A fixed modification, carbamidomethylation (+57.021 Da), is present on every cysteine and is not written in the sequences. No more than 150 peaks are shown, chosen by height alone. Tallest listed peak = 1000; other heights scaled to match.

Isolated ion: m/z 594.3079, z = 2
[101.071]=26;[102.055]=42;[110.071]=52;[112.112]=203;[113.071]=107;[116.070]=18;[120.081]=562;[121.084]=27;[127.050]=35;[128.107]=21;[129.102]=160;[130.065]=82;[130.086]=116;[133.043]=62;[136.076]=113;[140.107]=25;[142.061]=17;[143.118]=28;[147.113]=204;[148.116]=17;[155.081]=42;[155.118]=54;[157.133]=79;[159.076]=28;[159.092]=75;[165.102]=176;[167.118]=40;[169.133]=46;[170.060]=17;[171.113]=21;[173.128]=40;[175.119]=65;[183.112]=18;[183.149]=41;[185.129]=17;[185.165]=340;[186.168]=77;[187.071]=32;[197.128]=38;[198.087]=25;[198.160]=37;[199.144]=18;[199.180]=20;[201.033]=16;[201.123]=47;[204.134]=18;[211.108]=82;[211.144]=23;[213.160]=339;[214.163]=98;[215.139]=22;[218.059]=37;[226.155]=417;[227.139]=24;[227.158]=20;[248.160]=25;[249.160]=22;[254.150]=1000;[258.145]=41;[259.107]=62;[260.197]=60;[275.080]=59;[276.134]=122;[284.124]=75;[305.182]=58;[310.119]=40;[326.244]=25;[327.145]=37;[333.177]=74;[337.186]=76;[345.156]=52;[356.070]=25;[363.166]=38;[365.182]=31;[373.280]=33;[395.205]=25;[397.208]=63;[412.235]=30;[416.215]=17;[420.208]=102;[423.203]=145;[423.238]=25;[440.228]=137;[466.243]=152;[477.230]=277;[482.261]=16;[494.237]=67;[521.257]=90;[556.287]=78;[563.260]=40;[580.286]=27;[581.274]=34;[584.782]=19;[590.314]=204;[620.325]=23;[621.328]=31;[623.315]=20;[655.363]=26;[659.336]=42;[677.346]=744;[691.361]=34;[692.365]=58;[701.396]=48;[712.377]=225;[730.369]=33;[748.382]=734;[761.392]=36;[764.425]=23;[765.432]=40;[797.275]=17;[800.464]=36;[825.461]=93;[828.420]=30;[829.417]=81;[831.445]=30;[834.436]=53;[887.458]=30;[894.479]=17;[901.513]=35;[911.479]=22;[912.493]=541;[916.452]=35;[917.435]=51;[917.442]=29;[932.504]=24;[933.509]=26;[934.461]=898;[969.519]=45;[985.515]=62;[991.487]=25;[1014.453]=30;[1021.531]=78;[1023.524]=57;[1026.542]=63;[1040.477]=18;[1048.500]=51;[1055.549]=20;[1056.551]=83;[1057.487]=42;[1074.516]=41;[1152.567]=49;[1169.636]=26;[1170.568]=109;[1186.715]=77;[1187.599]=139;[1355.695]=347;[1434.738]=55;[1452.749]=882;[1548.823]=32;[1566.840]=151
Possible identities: unidentified

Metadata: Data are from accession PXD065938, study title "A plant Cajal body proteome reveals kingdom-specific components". The origin of the sample is Nicotiana benthamiana. Sample details: material: leaf nuclear fractions and isolated Cajal bodies; extract: fluorescence-activated sorted nuclei and particles, crosslink reversed; method: label-free, Orbitrap Exploris 480, top20 HCD; pooled peak list. The sample was digested using trypsin. Note that fragments of known charge are reported as if singly charged.